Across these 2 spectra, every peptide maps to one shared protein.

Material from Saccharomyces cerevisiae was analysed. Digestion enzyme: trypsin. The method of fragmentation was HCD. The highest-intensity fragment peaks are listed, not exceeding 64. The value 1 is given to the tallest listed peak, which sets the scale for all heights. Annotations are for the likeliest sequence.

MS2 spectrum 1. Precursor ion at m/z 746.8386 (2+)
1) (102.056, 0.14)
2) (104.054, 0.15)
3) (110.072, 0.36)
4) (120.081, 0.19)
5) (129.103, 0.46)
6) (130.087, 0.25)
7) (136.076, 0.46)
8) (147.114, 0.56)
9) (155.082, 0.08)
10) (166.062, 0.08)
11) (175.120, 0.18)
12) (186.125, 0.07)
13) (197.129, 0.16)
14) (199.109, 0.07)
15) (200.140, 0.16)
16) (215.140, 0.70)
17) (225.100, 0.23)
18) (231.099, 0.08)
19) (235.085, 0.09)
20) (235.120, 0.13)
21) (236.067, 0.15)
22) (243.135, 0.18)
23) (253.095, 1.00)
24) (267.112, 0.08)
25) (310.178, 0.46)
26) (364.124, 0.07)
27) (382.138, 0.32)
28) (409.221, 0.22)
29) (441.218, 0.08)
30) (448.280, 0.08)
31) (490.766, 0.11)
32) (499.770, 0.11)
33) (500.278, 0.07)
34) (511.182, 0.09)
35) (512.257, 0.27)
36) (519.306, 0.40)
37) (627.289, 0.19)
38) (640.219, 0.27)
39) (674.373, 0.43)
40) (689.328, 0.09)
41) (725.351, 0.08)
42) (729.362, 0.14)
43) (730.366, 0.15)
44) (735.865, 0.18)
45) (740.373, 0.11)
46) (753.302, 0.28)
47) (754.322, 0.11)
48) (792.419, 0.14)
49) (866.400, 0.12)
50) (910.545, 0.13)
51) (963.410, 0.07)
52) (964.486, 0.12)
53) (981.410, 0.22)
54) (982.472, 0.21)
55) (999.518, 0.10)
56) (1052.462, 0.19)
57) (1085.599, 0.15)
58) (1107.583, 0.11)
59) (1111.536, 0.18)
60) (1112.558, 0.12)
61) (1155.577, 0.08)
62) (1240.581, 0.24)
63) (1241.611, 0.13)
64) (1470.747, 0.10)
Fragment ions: 102.056 (Imm-E), 104.054 (Imm-M), 110.072 (Imm-H), 129.103 (y1-H2O), 130.087 (y1-NH3), 136.076 (Imm-Y), 147.114 (y1), 215.140 (internal EL-CO), 225.100 (a2), 235.085 (b2-H2O), 243.135 (internal EL), 253.095 (b2), 267.112 (internal HE), 310.178 (y2), 364.124 (b3-H2O), 382.138 (b3), 441.218 (y3), 511.182 (b4), 512.257 (y4), 627.289 (y5), 640.219 (b5), 689.328 (y11++), 740.373 (y6), 753.302 (b6), 866.400 (b7), 963.410 (b8-H2O), 964.486 (y8-H2O), 981.410 (b8), 1052.462 (b9), 1111.536 (y9), 1240.581 (y10)
Interpretation: DHEEELIDAMYK
ID confidence: 99%

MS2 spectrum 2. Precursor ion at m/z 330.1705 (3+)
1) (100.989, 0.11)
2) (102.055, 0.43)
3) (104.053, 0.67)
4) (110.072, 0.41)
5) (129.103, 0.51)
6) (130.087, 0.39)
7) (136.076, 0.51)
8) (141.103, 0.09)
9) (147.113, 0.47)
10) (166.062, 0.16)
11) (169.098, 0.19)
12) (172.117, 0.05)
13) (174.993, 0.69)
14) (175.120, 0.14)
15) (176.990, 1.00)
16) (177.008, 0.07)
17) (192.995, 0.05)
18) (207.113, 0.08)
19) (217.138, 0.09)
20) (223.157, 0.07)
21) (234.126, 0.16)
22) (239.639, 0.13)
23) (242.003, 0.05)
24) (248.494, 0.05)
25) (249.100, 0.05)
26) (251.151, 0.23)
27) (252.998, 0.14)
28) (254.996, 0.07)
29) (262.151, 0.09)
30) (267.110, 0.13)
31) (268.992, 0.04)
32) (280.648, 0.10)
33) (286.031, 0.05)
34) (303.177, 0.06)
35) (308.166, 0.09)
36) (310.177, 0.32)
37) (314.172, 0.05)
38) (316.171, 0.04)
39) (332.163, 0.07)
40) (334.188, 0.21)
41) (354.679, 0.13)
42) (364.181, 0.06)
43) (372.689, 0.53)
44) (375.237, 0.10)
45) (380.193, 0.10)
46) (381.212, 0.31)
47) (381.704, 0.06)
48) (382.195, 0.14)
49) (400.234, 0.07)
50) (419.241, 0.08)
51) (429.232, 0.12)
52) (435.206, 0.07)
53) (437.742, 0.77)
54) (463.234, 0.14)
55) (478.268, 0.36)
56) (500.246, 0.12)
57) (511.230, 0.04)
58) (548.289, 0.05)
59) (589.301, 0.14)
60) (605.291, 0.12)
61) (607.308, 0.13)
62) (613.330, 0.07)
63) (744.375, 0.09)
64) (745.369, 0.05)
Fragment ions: 102.055 (Imm-E), 104.053 (Imm-M), 110.072 (Imm-H), 129.103 (y1-H2O), 130.087 (y1-NH3), 136.076 (Imm-Y), 141.103 (internal PA-CO), 147.113 (y1), 169.098 (internal PA), 217.138 (a2), 223.157 (internal IH-CO), 239.639 (y4++), 249.100 (internal HE-H2O), 251.151 (internal IH), 267.110 (internal HE), 310.177 (y2), 332.163 (internal PAY), 364.181 (b3-H2O), 372.689 (y6++), 380.193 (internal IHE), 381.212 (y3), 382.195 (b3), 429.232 (y7++), 478.268 (y4), 511.230 (b4), 589.301 (y5-H2O), 607.308 (y5), 744.375 (y6)
Interpretation: MIHEPAYK
ID confidence: 99%

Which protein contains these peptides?
Fatty aldehyde dehydrogenase HFD1 (HFD1, Q04458).

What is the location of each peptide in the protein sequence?
DHEEELIDAMYK (62-73), MIHEPAYK (313-320).

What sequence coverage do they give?
4% coverage, from 20 of 532 residues.